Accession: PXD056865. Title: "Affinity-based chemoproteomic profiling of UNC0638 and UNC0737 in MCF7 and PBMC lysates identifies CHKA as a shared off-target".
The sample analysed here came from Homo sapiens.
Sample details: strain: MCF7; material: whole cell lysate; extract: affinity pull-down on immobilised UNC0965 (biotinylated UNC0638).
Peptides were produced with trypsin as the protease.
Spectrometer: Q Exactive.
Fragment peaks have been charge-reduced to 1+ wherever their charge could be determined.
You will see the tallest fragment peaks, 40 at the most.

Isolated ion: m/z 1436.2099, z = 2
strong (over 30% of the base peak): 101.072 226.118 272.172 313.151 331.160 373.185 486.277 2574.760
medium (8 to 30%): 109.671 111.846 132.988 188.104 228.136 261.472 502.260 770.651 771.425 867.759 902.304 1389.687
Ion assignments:
272.172 → y2 +PR
502.260 → y4 +TE
771.425 → y7 +IGV
1389.687 → y13
331.160 → b3 +TTQ
313.151 → b3-18
373.185 → internal PQF
101.072 → Imm-Q
What it could be:
- TTQVPQFLYEAGFSSEDSIIGVTEPR, about even, 60%